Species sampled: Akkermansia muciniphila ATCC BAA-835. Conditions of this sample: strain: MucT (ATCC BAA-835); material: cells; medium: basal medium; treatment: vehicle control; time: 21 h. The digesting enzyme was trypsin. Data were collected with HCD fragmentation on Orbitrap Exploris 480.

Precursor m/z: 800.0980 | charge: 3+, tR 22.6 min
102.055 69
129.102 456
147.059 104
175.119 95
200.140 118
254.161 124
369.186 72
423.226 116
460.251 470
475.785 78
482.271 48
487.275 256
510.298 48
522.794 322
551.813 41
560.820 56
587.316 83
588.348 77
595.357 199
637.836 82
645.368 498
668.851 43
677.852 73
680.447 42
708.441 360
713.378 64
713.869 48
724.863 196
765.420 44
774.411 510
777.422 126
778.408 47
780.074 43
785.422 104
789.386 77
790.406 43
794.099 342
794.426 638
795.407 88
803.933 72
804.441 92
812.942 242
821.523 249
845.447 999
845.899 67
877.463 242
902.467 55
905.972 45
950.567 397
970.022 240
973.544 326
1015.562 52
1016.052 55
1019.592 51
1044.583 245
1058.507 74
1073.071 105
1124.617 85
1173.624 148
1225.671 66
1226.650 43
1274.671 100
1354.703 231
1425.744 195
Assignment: PRDIIILEC(pam)TEAKAEGKPTSR
How sure: 0.90
Competing matches: none close
PTMs: propionamide on C9
Molecular formula: C102H176N30O34S
Theoretical neutral mass: 2397.2686 Da
Error: +1.5 ppm
Share of listed intensity explained: 87%
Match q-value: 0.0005
Protein match: Large ribosomal subunit protein bL33 (rpmG, B2ULP6)
Taxon: Akkermansia muciniphila
Precursor neutral mass: 2397.272 Da
Order not fixed by the main ion series: P1-R2, P18-S20
What each peak is: imm(E) at 102.055, y1 at 175.119, internal AK at 200.140, b2 at 254.161, b3 at 369.186, y8^2 at 423.226, y4 at 460.251, b8^2 at 475.785, b4 at 482.271, y9^2 at 487.275, y10^2 at 522.794, y11^2 at 587.316, y5 at 588.348, b5 at 595.357, y12^2 at 637.836, y6 at 645.368, b11-H2O^2 at 668.851, b11^2 at 677.852, a6 at 680.447, b6 at 708.441, b12^2 at 713.378, y13^2 at 724.863, y7 at 774.411, b13^2 at 777.422, y14^2 at 789.386, p-H2O^3 at 794.099, p-NH3^3 at 794.426, b14-H2O^2 at 803.933, b14-H2O^2 iso1 at 804.441, b14^2 at 812.942, b7 at 821.523, y8 at 845.447, b15^2 at 877.463, y16^2 at 902.467, b16^2 at 905.972, b8 at 950.567, b17^2 at 970.022, y9 at 973.544, y18^2 at 1015.562, y10 at 1044.583, y19^2 at 1073.071, b9 at 1124.617, y11 at 1173.624, b10 at 1225.671, y12 at 1274.671, b11 at 1354.703, b12 at 1425.744